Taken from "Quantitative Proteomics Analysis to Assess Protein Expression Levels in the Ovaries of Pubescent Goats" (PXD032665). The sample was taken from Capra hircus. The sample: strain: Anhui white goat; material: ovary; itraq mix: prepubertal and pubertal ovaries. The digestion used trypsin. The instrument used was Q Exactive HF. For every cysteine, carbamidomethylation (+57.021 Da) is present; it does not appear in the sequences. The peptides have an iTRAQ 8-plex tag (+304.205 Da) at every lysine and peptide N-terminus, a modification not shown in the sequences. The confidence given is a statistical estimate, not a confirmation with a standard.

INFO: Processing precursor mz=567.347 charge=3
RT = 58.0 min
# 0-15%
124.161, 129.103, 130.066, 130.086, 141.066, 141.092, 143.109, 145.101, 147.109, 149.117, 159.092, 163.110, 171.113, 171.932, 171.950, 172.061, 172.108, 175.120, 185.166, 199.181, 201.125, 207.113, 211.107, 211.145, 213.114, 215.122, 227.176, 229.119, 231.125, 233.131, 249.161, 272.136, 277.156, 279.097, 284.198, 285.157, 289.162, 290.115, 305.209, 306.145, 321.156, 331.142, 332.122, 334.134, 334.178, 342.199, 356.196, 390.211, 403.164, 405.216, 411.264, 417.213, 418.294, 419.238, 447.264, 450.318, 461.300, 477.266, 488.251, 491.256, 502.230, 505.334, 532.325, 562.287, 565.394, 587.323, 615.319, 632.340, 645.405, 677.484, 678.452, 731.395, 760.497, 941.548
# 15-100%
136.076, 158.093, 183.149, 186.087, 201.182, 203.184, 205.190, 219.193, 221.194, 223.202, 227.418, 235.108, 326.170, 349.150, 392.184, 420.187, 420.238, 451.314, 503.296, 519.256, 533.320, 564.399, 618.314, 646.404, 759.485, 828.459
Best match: DILILPLDLTNR (confidence 99%)
Backbone bonds with an ion: 11 of 11
Neutral mass: 1699.019 Da
Peak assignments: y1 = 175.120; y2 = 289.162; y3 = 390.211; y4 = 503.296; y5 = 618.314; y6 = 731.395; y7 = 828.459; y8 = 941.548; b1 = 420.238; b2 = 533.320; b3 = 646.404; b4 = 759.485; y1-NH3 = 158.093; y2-NH3 = 272.136; a2 = 505.334; int(PLD) = 326.170; int(LDL) = 342.199; whole tag = 305.209